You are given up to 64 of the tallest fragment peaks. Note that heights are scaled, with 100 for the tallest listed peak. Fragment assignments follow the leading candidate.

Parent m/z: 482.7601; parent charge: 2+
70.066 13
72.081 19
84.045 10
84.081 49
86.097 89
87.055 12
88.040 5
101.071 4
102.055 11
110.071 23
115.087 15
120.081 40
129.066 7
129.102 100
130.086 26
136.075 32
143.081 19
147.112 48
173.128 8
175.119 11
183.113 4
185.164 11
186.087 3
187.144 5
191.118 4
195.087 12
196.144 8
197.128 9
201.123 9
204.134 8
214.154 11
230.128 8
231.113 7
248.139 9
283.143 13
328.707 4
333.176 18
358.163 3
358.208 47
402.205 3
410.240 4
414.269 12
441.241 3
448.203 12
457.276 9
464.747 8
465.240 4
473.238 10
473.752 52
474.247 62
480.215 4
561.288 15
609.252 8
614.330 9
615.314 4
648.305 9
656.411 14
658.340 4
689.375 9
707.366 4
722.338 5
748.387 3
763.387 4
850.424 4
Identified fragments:
147.112 y(1) +K
333.176 y(3) +GE
448.203 y(4) +D
561.288 y(5) +I
129.102 y(1)-H2O
130.086 y(1)-NH3
614.330 b(5)-H2O
615.314 b(5)-NH3
101.071 a(1)
248.139 a(2)
473.752 precursor-H2O++
474.247 precursor-NH3++
84.045 immonium E-H2O
84.081 immonium K-NH3
86.097 immonium L/I
88.040 immonium D
102.055 immonium E
120.081 immonium F
Putative peptide: QFKIDGEK - confident, 99%
Modified residues: none
Calculated monoisotopic mass: 963.5025 Da
Residues the ladder does not order: Q1-K3, G6-E7

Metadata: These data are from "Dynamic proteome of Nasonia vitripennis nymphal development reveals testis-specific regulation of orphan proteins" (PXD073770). The sample was obtained from Nasonia vitripennis. Enzyme: trypsin. The peptides were measured on Q Exactive HF.